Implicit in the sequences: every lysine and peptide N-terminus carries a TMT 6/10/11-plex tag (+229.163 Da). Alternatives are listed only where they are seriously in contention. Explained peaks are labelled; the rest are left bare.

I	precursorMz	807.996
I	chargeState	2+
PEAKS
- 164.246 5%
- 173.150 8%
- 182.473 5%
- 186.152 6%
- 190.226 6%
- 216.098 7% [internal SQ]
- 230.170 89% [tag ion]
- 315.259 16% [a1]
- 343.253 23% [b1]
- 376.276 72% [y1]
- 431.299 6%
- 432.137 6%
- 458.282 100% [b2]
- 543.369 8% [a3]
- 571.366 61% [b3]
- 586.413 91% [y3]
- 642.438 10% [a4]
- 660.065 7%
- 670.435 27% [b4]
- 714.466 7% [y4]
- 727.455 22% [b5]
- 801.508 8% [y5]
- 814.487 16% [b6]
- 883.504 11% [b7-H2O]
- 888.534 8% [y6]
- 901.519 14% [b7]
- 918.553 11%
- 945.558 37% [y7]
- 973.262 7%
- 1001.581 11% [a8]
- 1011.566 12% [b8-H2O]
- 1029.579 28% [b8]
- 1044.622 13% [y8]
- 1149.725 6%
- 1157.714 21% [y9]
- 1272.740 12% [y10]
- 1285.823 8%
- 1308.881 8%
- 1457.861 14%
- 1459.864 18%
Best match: LDLVGSSQPIK
Estimated probability: 99%
Formula: C67[13C]8H129N15[15N]2O21
Calculated monoisotopic mass: 1613.9758 Da
Explained intensity: 85%
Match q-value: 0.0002
Measured neutral mass: 1613.977 Da
Stretches of unproven order: P9-I10

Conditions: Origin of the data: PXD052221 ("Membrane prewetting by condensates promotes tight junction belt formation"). The material is from Canis lupus familiaris. Recorded for this sample: strain: MDCK-II. The proteins were cleaved with trypsin. Instrument for these spectra: Orbitrap Fusion Lumos.